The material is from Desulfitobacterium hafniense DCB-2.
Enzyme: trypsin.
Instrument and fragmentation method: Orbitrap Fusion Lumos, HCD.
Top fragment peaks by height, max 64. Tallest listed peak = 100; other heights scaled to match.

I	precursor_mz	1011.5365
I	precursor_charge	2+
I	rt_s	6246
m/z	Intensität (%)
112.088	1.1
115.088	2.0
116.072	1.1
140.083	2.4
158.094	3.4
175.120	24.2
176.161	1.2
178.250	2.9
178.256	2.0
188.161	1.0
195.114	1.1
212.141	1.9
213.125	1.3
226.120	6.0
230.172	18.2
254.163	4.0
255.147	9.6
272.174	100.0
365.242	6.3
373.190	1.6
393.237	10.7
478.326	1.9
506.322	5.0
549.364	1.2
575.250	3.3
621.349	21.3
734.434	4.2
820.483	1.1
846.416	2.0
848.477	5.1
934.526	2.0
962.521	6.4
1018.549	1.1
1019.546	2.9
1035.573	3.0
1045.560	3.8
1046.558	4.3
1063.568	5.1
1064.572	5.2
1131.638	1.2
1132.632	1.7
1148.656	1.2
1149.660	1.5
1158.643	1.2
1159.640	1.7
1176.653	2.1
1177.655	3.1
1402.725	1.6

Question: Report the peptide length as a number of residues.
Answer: Residue count: 15.

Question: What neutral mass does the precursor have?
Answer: First m/z − 1.00728, then × 2: 2021.058 Da.

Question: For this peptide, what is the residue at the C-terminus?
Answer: Arginine [R].

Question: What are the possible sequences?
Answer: [TMT6plex]-YLDLNNTLPQFSDPR (99%)

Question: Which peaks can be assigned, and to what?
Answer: {"y2+": 272.174, "y1+": 175.120, "b3+": 621.349, "intact tag": 230.172, "b1+": 393.237, "y2-NH3+": 255.147, "b6+": 962.521, "a1+": 365.242, "PQ internal": 226.120, "b7+ isotope": 1064.572, "b7+": 1063.568, "b5+": 848.477, "b2+": 506.322, "b7-H2O+ isotope": 1046.558, "b4+": 734.434, "y2-H2O+": 254.163, "b7-H2O+": 1045.560, "y1-NH3+": 158.094, "PQFSD internal": 575.250, "a7+": 1035.573, "b8+": 1176.653, "y7+": 846.416, "a6+": 934.526, "a2+": 478.326, "b8-H2O+ isotope": 1159.640, "PQF internal": 373.190, "a8+ isotope": 1149.660, "a8+": 1148.656, "b8-H2O+": 1158.643, "a5+": 820.483, "imm. R-NH3": 112.088}